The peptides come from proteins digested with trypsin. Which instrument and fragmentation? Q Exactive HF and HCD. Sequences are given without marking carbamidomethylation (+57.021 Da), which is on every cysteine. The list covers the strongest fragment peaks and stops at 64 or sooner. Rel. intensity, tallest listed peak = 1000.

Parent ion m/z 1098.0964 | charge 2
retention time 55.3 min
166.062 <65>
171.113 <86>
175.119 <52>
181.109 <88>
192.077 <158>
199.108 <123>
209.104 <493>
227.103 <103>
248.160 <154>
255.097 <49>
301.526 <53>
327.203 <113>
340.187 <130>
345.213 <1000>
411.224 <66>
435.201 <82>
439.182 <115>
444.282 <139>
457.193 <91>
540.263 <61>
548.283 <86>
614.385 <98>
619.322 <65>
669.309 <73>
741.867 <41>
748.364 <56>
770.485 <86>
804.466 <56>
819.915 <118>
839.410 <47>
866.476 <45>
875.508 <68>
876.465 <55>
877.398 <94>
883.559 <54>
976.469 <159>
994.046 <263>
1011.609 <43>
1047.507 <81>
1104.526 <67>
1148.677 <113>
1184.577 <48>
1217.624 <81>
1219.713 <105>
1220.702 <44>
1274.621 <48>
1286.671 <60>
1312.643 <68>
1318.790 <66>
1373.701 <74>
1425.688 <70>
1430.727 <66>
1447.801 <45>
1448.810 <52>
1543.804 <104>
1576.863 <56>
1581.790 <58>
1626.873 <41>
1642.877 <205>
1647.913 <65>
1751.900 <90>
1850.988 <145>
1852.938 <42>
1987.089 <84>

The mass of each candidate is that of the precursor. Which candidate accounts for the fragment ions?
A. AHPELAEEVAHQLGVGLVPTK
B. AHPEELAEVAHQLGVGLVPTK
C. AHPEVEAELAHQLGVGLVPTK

A
For the b and y ions, the match counts are 32 for A, 28 for B and 24 for C.

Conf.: 99%
Assigned peaks: 248.160: y2, 345.213: y3, 444.282: y4, 614.385: y6, 770.485: y8, 883.559: y9, 1011.609: y10, 1148.677: y11, 1219.713: y12, 1318.790: y13, 1447.801: y14, 1576.863: y15, 1647.913: y16, 1987.089: y19, 994.046: y19^2, 209.104: b2, 435.201: b4, 548.283: b5, 619.322: b6, 748.364: b7, 877.398: b8, 976.469: b9, 1047.507: b10, 1184.577: b11, 1312.643: b12, 1425.688: b13, 741.867: b14^2, 1581.790: b15, 819.915: b16^2, 1751.900: b17, 876.465: b17^2, 1850.988: b18, 327.203: y3-H2O, 181.109: a2, 171.113: int VA, 199.108: int PT, 227.103: int PE, 340.187: int PEL, 411.224: int PELA, 540.263: int PELAE, 669.309: int PELAEE, 1448.810: y14 13C